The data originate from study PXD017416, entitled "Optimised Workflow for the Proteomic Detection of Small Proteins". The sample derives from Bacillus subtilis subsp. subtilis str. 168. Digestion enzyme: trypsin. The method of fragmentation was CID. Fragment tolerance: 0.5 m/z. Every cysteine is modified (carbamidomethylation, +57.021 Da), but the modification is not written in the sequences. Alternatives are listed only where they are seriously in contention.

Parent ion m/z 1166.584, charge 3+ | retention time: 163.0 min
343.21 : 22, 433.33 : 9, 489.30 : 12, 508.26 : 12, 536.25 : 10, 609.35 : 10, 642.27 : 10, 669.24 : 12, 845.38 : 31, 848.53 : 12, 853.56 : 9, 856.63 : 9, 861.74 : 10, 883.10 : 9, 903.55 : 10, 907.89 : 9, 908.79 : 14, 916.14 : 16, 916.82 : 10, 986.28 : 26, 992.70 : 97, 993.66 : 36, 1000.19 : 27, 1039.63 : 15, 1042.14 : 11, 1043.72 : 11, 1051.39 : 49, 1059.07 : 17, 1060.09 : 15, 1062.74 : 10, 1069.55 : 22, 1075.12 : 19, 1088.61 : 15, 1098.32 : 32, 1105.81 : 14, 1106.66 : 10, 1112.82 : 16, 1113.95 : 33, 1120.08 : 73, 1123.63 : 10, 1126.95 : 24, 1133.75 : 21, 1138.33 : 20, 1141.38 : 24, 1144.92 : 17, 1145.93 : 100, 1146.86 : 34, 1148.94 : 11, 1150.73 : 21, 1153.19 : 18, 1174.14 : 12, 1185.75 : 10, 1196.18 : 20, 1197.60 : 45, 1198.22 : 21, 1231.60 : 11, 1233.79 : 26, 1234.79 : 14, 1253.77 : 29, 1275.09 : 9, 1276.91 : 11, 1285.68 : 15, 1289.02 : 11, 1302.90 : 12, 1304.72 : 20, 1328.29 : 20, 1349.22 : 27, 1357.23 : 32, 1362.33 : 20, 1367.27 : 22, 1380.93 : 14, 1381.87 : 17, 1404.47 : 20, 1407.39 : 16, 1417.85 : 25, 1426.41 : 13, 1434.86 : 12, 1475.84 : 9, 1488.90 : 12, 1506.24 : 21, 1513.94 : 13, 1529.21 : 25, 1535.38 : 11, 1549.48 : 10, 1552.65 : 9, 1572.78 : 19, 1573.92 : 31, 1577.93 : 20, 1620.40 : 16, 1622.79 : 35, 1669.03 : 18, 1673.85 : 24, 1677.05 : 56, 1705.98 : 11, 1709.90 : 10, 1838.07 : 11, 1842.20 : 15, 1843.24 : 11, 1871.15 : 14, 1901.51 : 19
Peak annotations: 489.30 y4+; 845.38 y7+; 992.70 y8+; 1233.79 y11+; 1380.93 y12+; 1434.86 y25++; 1062.74 y28+++; 1572.78 b14+; 1673.85 b15+; 986.28 b18++; 1253.77 b23++; 1088.61 y9-NH3+; 1417.85 b13-H2O+; 1105.81 y19++ or y9+; 993.66 y8+ isotope; 1234.79 y11+ isotope
Candidate: [Carbamyl]-VIGDTTGVFQNIFHTPAEFFAGIFENINDLK
Reliability: 0.35
Alternatives: something else (confidence 0.65)
Precursor neutral mass: 3496.730 Da